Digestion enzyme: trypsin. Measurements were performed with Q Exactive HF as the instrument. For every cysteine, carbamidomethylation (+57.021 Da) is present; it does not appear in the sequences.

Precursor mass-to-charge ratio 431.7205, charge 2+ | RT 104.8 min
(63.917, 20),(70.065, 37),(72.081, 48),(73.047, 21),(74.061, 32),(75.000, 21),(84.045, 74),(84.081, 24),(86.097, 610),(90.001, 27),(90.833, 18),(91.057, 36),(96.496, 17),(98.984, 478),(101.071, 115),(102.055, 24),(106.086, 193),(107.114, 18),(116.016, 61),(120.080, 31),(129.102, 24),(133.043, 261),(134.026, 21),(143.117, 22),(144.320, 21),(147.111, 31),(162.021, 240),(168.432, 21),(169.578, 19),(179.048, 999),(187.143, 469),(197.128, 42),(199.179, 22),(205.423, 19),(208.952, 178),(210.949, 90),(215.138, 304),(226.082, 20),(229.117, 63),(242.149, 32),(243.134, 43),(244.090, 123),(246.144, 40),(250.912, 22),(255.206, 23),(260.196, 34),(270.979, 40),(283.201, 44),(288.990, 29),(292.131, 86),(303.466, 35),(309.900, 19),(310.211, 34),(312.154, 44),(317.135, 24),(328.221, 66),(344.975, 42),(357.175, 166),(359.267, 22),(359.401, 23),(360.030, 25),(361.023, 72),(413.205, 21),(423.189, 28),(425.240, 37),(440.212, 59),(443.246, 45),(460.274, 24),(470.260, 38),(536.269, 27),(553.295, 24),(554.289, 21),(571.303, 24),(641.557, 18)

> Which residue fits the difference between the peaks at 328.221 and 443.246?
The two peaks differ by 115.025; this matches aspartate (D), residue mass 115.027.

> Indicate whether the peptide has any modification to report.
No.

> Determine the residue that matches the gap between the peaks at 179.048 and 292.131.
The residue matching the gap of 113.083 is leucine or isoleucine (L/I), residue mass 113.084.

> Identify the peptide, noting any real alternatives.
TLLDQLC - firm

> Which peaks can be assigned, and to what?
| m/z | ion |
|---|---|
| 74.061 | a1 |
| 84.045 | imm Q-NH3 |
| 86.097 | imm L/I |
| 101.071 | imm Q |
| 133.043 | imm C(cam) |
| 179.048 | y1 |
| 187.143 | a2 |
| 197.128 | b2-H2O |
| 215.138 | b2 |
| 229.117 | int. LD |
| 242.149 | int. QL |
| 244.090 | int. DQ |
| 292.131 | y2 |
| 310.211 | b3-H2O |
| 328.221 | b3 |
| 357.175 | int. LDQ |
| 425.240 | b4-H2O |
| 443.246 | b4 |
| 470.260 | int. LLDQ |
| 553.295 | b5-H2O |
| 571.303 | b5 |

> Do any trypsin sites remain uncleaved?
No, none.

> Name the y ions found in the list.
y1 and y2.